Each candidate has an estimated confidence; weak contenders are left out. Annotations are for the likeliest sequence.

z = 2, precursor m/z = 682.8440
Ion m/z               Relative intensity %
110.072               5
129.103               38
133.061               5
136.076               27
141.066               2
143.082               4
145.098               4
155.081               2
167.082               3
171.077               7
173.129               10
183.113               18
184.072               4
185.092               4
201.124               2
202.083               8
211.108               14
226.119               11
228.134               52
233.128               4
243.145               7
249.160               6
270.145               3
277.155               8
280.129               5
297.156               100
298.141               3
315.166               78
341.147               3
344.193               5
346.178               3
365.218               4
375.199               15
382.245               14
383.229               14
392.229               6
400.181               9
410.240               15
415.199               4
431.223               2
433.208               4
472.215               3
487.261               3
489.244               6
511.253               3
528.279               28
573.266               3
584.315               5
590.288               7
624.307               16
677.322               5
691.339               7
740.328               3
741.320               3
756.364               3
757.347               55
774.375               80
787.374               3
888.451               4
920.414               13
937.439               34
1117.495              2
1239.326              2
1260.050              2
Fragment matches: 133.061 -> y1 +N, 375.199 -> y3 +KN, 489.244 -> y4 +N, 590.288 -> y5 +T, 677.322 -> y6 +S, 774.375 -> y7 +P, 937.439 -> y8 +Y, 228.134 -> b2 +LN, 315.166 -> b3 +S, 472.215 -> y4-NH3, 573.266 -> y5-NH3, 756.364 -> y7-H2O, 757.347 -> y7-NH3, 920.414 -> y8-NH3, 211.108 -> b2-NH3, 297.156 -> b3-H2O, 298.141 -> b3-NH3, 410.240 -> b4-H2O, 167.082 -> PS-H2O internal, 173.129 -> SI-CO internal, 183.113 -> SI-H2O internal, 184.072 -> NS-H2O internal, 185.092 -> PS internal, 201.124 -> SI internal, 202.083 -> NS internal, 243.145 -> NK internal, 249.160 -> IY-CO internal, 277.155 -> IY internal, 344.193 -> TNK internal, 400.181 -> PSTN internal, 431.223 -> STNK internal, 528.279 -> PSTNK internal, 136.076 -> Imm-Y
Ranked matches: {"LNSIYPSTNKNN": "99%"}
Modified residues: none
Molecular formula: C58H93N17O21
Calculated mass: 1363.6732 Da
Mass error: +0.2 ppm
Explained intensity: 77%
Backbone bonds with an ion: 9 of 11
From protein: Glycosyl hydrolase family 13 catalytic domain-containing protein (A0A913XXK1)
Residues the ladder does not order: L1-N2, K10-N11

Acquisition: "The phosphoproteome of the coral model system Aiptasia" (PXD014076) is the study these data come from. Sample origin: Exaiptasia diaphana. The digestion used trypsin. The software merged each recognised isotope cluster into one peak at charge 1.